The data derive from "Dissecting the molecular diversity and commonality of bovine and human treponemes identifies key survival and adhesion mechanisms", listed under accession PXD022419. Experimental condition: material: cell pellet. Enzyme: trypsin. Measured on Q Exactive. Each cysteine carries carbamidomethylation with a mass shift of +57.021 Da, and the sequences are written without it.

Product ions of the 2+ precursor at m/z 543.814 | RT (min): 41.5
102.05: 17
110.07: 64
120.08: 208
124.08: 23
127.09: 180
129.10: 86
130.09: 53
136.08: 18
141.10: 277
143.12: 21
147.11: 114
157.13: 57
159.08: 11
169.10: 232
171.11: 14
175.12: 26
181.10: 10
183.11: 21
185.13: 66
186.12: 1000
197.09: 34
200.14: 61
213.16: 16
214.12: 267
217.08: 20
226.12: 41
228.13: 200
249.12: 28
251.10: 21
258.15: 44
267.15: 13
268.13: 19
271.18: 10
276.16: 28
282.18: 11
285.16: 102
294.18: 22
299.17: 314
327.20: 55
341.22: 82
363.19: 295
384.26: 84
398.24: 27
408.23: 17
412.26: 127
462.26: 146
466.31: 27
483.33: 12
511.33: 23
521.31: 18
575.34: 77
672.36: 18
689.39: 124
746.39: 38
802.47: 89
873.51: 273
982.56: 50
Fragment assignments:
* 102.05 = imm. E
* 129.10 = y1-H2O+
* 130.09 = y1-NH3+
* 143.12 = internal-VA-CO
* 147.11 = y1+
* 157.13 = internal-AL-CO
* 171.11 = internal-VA
* 185.13 = internal-AL
* 186.12 = a2+
* 197.09 = b2-NH3+
* 200.14 = internal-LN-CO
* 213.16 = internal-LV
* 214.12 = b2+
* 217.08 = internal-SE
* 228.13 = internal-LN
* 258.15 = y2-H2O+
* 267.15 = b3-H2O+
* 268.13 = b3-NH3+
* 276.16 = y2+
* 285.16 = b3+
* 299.17 = internal-ALN
* 327.20 = internal-NLV
* 341.22 = internal-LNL
* 363.19 = y3+
* 398.24 = b4+
* 412.26 = internal-ALNL
* 462.26 = y4+
* 575.34 = y5+
* 672.36 = y6-NH3+
* 689.39 = y6+
* 802.47 = y7+
* 873.51 = y8+
Best match: NVALNLVSEK
Reliability: 99%
Formula: C47H83N13O16; Theoretical neutral mass: 1085.6081 Da; Backbone bonds with an ion: 8 of 9; From protein: Major surface protein (HMPREF9195_00983, A0AA87NTL4); Residues: 91-100; Neutral mass: 1085.613 Da; Order not shown by the fragments: N1-V2